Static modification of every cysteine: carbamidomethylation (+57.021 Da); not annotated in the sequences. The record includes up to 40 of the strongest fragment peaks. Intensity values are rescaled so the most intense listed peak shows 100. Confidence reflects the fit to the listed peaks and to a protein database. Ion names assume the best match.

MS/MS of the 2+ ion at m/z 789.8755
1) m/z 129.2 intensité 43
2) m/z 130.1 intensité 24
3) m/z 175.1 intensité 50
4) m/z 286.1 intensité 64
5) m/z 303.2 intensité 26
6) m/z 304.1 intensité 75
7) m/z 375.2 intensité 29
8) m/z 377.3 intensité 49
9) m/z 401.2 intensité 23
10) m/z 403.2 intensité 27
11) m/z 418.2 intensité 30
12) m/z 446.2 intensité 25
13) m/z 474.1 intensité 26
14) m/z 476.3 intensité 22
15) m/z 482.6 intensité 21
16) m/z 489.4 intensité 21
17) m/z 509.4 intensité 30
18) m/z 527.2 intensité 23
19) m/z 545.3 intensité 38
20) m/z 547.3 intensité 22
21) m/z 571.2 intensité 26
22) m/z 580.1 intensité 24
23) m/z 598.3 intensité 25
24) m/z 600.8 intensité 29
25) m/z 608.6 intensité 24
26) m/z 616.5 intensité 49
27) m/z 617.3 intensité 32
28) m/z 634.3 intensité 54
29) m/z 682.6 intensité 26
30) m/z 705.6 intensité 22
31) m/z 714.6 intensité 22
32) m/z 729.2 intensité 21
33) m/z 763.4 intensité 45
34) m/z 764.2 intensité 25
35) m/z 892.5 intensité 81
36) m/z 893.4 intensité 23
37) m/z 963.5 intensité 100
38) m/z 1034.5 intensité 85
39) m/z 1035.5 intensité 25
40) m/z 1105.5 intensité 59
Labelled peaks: 377.3 y3, 476.3 y4, 547.3 y5, 634.3 y6, 763.4 y7, 892.5 y8, 963.5 y9, 1034.5 y10, 1105.5 y11, 304.1 b3, 403.2 b4, 474.1 b5, 545.3 b6, 286.1 b3-H2O, 527.2 b6-H2O, 598.3 b7-H2O, 375.2 a4, 446.2 a5, 175.1 b2 or y1, 764.2 y7 13C, 893.4 y8 13C, 1035.5 y10 13C
Suggested sequence: SSEVAAAAEQ(+0.98)SAVAMR
Conf.: 99%
Alternatives: none found
PTMs: deamidation on Q10; Theoretical neutral mass: 1577.7355 Da; Precursor error: +0.6 ppm; Explained intensity: 66%; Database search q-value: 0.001; Observed mass: 1577.736 Da; Order taken from the database: S1-E3, A14-R16

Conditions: Organisms in this study: Rhizobium sp. Leaf68 and Sphingomonas sp. Leaf257. The peptides result from digestion with trypsin. Peptides were fragmented with HCD and the spectra were recorded on Orbitrap Fusion. MS2 resolution: low (0.5 m/z tolerance).